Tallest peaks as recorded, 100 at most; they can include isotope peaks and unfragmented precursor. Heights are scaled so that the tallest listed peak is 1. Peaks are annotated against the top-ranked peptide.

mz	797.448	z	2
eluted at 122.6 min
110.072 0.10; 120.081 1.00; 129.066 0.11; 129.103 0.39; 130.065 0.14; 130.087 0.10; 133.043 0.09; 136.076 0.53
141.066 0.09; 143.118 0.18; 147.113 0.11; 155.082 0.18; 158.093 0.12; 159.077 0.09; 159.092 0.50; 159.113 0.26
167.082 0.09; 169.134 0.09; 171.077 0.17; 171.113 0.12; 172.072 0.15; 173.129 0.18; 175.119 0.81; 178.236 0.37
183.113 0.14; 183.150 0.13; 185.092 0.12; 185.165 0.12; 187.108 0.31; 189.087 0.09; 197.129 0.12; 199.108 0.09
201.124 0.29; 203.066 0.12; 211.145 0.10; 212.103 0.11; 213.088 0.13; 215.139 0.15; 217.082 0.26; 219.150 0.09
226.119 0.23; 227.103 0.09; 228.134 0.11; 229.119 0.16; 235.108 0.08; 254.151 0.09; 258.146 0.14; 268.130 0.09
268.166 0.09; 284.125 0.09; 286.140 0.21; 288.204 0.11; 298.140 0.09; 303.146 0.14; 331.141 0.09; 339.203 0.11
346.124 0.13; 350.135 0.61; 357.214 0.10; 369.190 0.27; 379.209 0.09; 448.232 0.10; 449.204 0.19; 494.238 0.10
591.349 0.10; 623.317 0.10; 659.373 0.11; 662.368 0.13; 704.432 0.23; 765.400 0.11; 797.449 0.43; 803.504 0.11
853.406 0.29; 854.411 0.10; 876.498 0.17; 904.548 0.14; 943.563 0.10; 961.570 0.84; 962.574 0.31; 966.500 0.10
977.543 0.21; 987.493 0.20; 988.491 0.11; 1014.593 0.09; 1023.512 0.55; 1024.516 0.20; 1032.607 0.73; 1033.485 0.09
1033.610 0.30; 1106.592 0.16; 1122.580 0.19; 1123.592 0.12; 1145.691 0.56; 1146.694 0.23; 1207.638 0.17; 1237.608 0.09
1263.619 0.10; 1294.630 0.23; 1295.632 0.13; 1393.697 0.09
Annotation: 175.119 y1 | 591.349 y5 | 704.432 y6 | 803.504 y7 | 904.548 y8 | 961.570 y9 | 1032.607 y10 | 1145.691 y11 | 203.066 b2 | 350.135 b3 | 449.204 b4 | 158.093 y1-17 | 943.563 y9-18 | 1014.593 y10-18 | 797.449 precursor^2+ | 258.146 int(GTV) | 120.081 imm. F | 962.574 y9 isotope | 1033.610 y10 isotope | 1146.694 y11 isotope
Proposed peptide: SDFVLAGTVITTITR
Match confidence: 0.99
Could also be: none close
Matched intensity: 36%
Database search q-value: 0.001
Protein: Procollagen C-endopeptidase enhancer 2 (PCOLCE2, Q9UKZ9)
Measured neutral mass: 1592.881 Da
Termini: one end was not made by the enzyme
Order taken from the database: S1-D2, T11-T14

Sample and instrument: The biological source of the sample is Homo sapiens. The proteins were cleaved with trypsin. Acquired on Orbitrap Fusion Lumos with HCD.